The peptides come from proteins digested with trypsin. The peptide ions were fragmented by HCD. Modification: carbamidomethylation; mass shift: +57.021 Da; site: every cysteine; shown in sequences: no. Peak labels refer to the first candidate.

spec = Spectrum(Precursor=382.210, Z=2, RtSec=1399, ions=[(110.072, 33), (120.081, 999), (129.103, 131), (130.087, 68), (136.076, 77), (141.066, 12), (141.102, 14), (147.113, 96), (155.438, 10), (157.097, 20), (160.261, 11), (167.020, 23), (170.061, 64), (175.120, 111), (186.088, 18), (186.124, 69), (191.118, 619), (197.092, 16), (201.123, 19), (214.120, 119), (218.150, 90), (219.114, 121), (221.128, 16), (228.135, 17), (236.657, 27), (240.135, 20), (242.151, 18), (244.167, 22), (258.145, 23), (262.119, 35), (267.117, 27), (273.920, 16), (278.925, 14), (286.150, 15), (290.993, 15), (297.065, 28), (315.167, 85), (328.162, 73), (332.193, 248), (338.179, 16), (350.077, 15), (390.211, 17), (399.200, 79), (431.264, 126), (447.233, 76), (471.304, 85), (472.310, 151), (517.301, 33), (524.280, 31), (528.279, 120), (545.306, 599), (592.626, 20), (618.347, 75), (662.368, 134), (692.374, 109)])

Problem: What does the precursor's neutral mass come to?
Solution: 762.405 Da; that is (m/z − 1.00728) times 2.

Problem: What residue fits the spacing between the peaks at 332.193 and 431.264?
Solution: A residue mass of 99.068, that of valine (V), matches the observed gap of 99.071.

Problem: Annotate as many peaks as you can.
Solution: 120.08 -> immonium F; 129.10 -> y1-H2O; 130.09 -> y1-NH3; 147.11 -> y1; 186.09 -> NA internal; 186.12 -> NV-CO internal; 191.12 -> a2; 201.12 -> y2-NH3; 214.12 -> NV internal; 218.15 -> y2; 219.11 -> b2; 262.12 -> FN internal; 315.17 -> y3-NH3; 328.16 -> NVN internal; 332.19 -> y3; 338.18 -> y6-NH3 2+; 399.20 -> NVNA internal; 431.26 -> y4; 528.28 -> y5-NH3; 545.31 -> y5; 692.37 -> y6

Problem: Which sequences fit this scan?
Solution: AFNVNAK
Confidence: 99%
Lower-ranked matches: none found

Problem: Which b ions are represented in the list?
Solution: b2.

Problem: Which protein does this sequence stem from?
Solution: Zinc finger protein 23 (ZNF23, P17027), residues 316 to 322.

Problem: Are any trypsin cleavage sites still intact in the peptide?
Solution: The peptide contains none.